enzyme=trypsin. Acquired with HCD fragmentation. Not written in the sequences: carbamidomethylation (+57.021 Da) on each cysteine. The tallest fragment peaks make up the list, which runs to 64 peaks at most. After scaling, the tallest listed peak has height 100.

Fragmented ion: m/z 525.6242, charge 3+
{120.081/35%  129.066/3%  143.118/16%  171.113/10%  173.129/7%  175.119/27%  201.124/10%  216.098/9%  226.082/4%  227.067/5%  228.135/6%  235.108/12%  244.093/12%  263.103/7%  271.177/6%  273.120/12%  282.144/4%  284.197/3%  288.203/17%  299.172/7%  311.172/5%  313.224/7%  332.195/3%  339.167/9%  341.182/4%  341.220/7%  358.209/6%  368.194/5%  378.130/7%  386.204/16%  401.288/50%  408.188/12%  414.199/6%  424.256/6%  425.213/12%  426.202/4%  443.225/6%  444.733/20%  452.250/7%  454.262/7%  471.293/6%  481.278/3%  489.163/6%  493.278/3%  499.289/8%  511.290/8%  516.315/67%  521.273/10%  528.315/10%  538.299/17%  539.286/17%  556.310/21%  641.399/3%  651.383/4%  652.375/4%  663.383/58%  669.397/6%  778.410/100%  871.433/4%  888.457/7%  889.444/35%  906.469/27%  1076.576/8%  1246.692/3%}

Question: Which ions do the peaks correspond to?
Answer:
- 120.081: immonium F
- 143.118: internal GL-28
- 171.113: internal GL
- 173.129: a2
- 175.119: y1
- 201.124: b2
- 216.098: internal SQ
- 228.135: internal GLG
- 235.108: internal DF-28
- 244.093: internal QD
- 263.103: internal DF
- 271.177: y2-17
- 273.120: internal SQG
- 284.197: internal LGL
- 288.203: y2
- 299.172: internal QGL
- 311.172: b3-18
- 332.195: y5^2
- 341.220: internal GLGL
- 358.209: a4
- 368.194: b4-18
- 378.130: internal DFD
- 386.204: b4
- 401.288: y3
- 414.199: internal GLQD
- 444.733: y7-18^2
- 471.293: a5
- 481.278: b5-18
- 499.289: b5
- 516.315: y4
- 528.315: a6
- 538.299: b6-18
- 539.286: b6-17
- 556.310: b6
- 641.399: a7
- 651.383: b7-18
- 663.383: y5
- 669.397: b7
- 778.410: y6
- 888.457: y7-18
- 889.444: y7-17
- 906.469: y7
- 1076.576: y9
- 1246.692: y11

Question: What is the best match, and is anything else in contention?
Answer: {"ISQGLGLQDFDLIR": "99%"}

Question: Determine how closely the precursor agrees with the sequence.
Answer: We calculate m/z 525.6227, so the error is +2.8 ppm.

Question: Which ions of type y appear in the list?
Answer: y1, y2, y3, y4, y5, y6, y7, y9 and y11.

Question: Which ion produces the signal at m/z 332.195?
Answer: m/z 332.195 = y5^2; the last 5 residues (FDLIR), charge 2+.